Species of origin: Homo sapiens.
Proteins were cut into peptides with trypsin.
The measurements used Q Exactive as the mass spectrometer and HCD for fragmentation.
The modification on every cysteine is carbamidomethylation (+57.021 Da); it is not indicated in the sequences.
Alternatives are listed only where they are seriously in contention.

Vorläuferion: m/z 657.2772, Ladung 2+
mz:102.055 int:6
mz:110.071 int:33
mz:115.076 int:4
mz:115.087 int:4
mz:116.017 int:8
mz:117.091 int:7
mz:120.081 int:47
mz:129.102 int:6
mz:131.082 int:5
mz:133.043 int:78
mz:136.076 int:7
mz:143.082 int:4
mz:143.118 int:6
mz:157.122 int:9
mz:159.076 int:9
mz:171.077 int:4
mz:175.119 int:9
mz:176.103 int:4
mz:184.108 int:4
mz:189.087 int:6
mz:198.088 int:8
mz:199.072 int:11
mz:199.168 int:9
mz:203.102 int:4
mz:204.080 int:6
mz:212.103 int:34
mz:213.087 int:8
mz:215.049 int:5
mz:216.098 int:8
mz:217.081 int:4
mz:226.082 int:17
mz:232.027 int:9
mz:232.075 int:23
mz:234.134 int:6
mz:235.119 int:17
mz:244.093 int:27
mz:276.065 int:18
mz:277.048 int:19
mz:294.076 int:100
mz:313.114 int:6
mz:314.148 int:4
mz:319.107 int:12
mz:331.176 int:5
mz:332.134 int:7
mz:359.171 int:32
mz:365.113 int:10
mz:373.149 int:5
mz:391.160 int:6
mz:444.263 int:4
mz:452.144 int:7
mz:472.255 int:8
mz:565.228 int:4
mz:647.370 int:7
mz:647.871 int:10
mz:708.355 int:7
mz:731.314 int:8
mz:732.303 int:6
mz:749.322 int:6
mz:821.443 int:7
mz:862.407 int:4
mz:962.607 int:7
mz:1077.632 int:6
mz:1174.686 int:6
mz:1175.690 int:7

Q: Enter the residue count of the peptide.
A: Peptide length = 11 residues.

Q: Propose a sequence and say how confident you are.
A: ENFPNFLSACD (99%)

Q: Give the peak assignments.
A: a1 at 102.055 | imm(F) at 120.081 | imm(C(cam)) at 133.043 | a2 at 216.098 | b2-H2O at 226.082 | b2 at 244.093 | y2-H2O at 276.065 | y2 at 294.076 | SAC internal at 319.107 | NFP internal at 359.171 | y3 at 365.113 | b3-H2O at 373.149 | b3 at 391.160 | y4 at 452.144 | PNFL internal at 472.255 | y5 at 565.228 | b6-H2O at 731.314 | b6-NH3 at 732.303 | b6 at 749.322 | b7 at 862.407

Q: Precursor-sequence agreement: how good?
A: Using the theoretical m/z of 657.2770, one obtains an error of +0.3 ppm.

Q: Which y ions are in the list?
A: y2, y3, y4 and y5.

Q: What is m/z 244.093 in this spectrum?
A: mz=244.093; ion=b2; description=the first 2 residues (EN), charge 1+